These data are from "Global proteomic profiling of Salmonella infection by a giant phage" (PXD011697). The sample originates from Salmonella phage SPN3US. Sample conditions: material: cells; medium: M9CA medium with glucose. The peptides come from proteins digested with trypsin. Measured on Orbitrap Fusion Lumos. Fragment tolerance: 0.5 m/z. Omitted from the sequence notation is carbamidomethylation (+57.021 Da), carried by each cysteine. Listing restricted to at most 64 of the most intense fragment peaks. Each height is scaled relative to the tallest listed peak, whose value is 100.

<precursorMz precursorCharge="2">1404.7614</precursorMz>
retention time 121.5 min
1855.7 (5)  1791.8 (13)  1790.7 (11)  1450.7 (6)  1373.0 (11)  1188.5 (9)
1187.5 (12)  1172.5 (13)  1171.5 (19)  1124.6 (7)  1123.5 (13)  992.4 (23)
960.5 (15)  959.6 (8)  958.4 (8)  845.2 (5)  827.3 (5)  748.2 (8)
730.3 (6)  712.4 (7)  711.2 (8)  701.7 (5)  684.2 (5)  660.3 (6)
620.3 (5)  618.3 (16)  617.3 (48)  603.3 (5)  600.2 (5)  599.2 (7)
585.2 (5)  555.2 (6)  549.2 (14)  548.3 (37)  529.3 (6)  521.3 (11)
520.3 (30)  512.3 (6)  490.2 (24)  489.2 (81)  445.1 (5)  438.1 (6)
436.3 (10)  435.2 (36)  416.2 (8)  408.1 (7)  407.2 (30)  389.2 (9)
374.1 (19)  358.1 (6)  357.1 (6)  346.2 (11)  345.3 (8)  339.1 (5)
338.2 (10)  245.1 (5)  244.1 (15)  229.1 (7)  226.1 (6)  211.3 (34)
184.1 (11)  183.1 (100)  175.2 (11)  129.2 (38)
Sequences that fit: {"(pyro)-QLLPIYDKPM(ox)IYYPLSTLMLAGIR": "strong"}
Intensity explained: 31%
Precursor neutral mass: 2807.508 Da
Peaks accounted for: 175.2 y1 | 338.2 b3 | 345.3 y3 | 407.2 a4 | 416.2 y4 | 435.2 b4 | 436.3 b4 isotope | 512.3 y5-NH3 | 520.3 a5 | 529.3 y5 | 548.3 b5 | 549.2 b5 isotope | 660.3 y6 | 711.2 b6 | 992.4 y17^2+ | 1171.5 y11 | 1172.5 y11 isotope | 1187.5 y20^2+